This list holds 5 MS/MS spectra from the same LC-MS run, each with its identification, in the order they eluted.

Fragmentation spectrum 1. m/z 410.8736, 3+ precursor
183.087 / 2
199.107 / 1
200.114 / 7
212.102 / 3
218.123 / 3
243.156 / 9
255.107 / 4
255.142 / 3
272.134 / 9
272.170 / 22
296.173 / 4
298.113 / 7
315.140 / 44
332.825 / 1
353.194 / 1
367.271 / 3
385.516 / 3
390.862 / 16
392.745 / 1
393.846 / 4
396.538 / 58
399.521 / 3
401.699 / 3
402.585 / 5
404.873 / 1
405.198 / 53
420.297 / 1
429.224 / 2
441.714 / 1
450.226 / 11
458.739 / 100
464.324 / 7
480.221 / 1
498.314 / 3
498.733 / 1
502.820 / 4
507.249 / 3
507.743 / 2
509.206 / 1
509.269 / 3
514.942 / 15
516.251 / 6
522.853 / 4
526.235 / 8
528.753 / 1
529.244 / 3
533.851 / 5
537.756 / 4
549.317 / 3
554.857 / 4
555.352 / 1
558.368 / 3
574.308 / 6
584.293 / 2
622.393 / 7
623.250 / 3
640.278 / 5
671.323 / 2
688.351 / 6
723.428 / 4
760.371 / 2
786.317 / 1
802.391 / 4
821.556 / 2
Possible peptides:
1. (carb)-RDPNNYRPR 99%
Mods: carbamylation on the N-terminus; From protein: ATP-binding cassette sub-family E member 1 (ABCE1, P61221); Species: Homo sapiens
Annotation: {"b1": 200.114, "internal-PN": 212.102, "b4-NH3^2": 255.107, "y2-NH3": 255.142, "y2": 272.170, "y4^2": 296.173, "b2-NH3": 298.113, "b2": 315.140, "y5^2": 353.194, "y6-NH3^2": 401.699, "p-H2O^3": 404.873, "p-NH3^3": 405.198, "y7-NH3^2": 450.226, "y7^2": 458.739, "b7^2": 480.221, "y8-H2O^2": 507.249, "y8-NH3^2": 507.743, "b4-NH3": 509.206, "y8^2": 516.251, "b4": 526.235, "b8^2": 528.753, "y4-NH3": 574.308, "b5-NH3": 623.250, "b5": 640.278, "y5-NH3": 688.351, "b6-NH3": 786.317, "y6-NH3": 802.391}

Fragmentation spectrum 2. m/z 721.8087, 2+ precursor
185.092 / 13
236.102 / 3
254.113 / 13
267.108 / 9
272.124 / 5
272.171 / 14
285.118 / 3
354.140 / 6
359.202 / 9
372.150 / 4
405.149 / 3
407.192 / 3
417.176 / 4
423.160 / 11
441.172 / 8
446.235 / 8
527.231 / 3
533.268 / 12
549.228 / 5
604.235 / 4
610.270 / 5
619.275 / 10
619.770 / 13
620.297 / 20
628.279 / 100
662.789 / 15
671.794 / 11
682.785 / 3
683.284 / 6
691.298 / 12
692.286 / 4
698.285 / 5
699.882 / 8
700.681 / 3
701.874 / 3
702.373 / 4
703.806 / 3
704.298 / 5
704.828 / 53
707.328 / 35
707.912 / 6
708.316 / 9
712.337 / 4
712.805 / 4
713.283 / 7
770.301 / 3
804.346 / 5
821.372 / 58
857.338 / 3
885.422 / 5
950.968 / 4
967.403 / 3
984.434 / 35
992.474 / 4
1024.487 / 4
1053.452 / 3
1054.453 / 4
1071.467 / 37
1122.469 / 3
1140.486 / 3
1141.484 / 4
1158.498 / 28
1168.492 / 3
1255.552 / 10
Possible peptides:
1. (carb)-GSPSSYNSSSSSPR 99%
Mods: carbamylation on the N-terminus; From protein: Epsin-3 (EPN3, Q9H201); Species: Homo sapiens
Annotation: {"internal-SP": 185.092, "internal-SPS-H2O": 254.113, "b3-H2O": 267.108, "internal-SPS": 272.124, "y2": 272.171, "b3": 285.118, "b4-H2O": 354.140, "y3": 359.202, "b4": 372.150, "b5-H2O": 441.172, "y4": 446.235, "y10-H2O^2": 527.231, "y5": 533.268, "internal-PSSYN": 549.228, "b6-H2O": 604.235, "y12-H2O^2": 619.275, "y12-NH3^2": 619.770, "y6": 620.297, "y12^2": 628.279, "y13-H2O^2": 662.789, "y13^2": 671.794, "y7": 707.328, "p-H2O^2": 712.805, "y8-NH3": 804.346, "y8": 821.372, "y9-NH3": 967.403, "y9": 984.434, "y10-H2O": 1053.452, "y10-H2O iso1": 1054.453, "y10": 1071.467, "y11-H2O": 1140.486, "y11-H2O iso1": 1141.484, "y11": 1158.498, "y12": 1255.552}

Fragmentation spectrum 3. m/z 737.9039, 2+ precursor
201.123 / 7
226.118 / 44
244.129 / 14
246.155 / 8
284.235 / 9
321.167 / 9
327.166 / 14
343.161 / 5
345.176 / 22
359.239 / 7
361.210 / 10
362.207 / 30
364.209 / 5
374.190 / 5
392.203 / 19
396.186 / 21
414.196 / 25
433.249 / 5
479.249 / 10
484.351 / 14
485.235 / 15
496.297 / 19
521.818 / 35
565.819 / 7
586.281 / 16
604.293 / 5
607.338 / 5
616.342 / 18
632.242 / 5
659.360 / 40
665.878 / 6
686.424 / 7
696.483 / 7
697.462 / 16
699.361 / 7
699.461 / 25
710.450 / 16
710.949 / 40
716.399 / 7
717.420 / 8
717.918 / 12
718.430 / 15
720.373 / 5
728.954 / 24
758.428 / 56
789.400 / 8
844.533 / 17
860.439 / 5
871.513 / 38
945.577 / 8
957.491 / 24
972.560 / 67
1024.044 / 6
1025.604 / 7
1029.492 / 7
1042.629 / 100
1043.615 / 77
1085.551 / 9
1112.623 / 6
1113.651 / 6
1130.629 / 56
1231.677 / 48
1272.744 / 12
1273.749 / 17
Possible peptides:
1. (carb)-TVTSATIVYHLAR 99%
Mods: carbamylation on the N-terminus; From protein: Regulator of nonsense transcripts 1 (UPF1, Q92900); Species: Homo sapiens
Annotation: {"internal-VT": 201.123, "b2-H2O": 226.118, "b2": 244.129, "y2": 246.155, "b3-H2O": 327.166, "b3": 345.176, "y3": 359.239, "b4-H2O": 414.196, "b5-H2O": 485.235, "y4": 496.297, "y10^2": 565.819, "b6-H2O": 586.281, "b6": 604.293, "y11-H2O^2": 607.338, "y11^2": 616.342, "y5": 659.360, "y12^2": 665.878, "b7-H2O": 699.361, "y6": 758.428, "y7": 871.513, "y8": 972.560, "y10-H2O": 1112.623, "y10": 1130.629, "y11": 1231.677}

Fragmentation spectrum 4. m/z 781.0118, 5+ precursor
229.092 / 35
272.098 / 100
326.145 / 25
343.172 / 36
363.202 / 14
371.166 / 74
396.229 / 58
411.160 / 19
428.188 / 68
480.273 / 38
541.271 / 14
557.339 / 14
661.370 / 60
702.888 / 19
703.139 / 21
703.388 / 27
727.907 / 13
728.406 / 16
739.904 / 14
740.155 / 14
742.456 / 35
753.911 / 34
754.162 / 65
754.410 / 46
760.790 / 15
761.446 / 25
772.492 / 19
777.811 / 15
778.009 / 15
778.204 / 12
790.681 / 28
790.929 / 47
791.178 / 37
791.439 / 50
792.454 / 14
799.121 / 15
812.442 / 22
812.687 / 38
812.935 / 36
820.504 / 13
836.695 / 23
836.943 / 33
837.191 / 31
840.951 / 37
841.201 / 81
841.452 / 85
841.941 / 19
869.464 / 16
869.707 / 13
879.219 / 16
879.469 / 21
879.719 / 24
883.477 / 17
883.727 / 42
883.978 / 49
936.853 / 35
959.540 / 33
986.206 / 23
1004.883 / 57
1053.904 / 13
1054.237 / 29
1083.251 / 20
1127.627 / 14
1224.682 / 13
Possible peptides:
1. (carb)-GGNVGINSFGFGGSNVHIILRPNTQPPPAPAPHATLPR 90%
Mods: carbamylation on the N-terminus; From protein: Fatty acid synthase (FASN, P49327); Species: Homo sapiens
Annotation: {"b3": 272.098, "a4": 343.172, "internal-PPPA": 363.202, "b4": 371.166, "y7^2": 396.229, "b5-NH3": 411.160, "b5": 428.188, "y9^2": 480.273, "b6": 541.271, "y5": 557.339, "y13^2": 661.370, "y27^3": 936.853, "y9": 959.540, "y29^3": 1004.883, "y30^3": 1053.904, "y30^3 iso1": 1054.237, "y11": 1127.627, "y12": 1224.682}

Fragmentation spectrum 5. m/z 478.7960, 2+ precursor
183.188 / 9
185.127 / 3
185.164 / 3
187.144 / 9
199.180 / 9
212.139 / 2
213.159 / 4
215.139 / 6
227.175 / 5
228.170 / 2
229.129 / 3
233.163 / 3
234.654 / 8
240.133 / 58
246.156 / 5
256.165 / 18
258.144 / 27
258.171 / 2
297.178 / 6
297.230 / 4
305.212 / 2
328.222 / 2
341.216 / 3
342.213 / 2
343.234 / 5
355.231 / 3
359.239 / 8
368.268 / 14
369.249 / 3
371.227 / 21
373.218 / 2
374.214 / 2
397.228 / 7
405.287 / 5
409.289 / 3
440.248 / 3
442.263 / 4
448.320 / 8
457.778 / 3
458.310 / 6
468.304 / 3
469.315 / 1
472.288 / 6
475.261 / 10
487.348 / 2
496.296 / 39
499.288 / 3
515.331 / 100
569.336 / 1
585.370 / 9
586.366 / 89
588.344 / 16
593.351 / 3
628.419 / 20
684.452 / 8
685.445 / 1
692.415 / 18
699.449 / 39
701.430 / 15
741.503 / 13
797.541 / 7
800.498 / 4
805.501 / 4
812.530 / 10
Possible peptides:
1. (carb)-TLLAGVIAR 99%
Mods: carbamylation on the N-terminus; From protein: Peroxisomal ATPase PEX1 (PEX1, O43933); Species: Homo sapiens
Annotation: {"internal-LA": 185.127, "internal-VI-CO": 185.164, "internal-LL-CO": 199.180, "internal-VI": 213.159, "internal-LL": 227.175, "y2-NH3": 229.129, "b2-H2O": 240.133, "y2": 246.156, "b2": 258.144, "y5^2": 258.171, "internal-LAGV": 341.216, "y3-NH3": 342.213, "a3": 343.234, "internal-LLAG": 355.231, "y3": 359.239, "b3": 371.227, "b4": 442.263, "y4": 458.310, "b5": 499.288, "y5": 515.331, "y6-NH3": 569.336, "y6": 586.366, "y7": 699.449, "y8": 812.530}

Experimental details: Species sampled: Homo sapiens. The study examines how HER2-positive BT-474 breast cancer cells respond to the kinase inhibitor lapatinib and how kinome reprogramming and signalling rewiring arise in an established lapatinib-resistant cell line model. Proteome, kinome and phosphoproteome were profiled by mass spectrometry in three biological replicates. Recorded for this sample: strain: BT-474; material: cultured breast cancer cells; extract: full proteome, hydrophilic strong anion exchange fractionation; fraction: 1. Proteolysis was carried out with trypsin. Note that fragmentation was by HCD.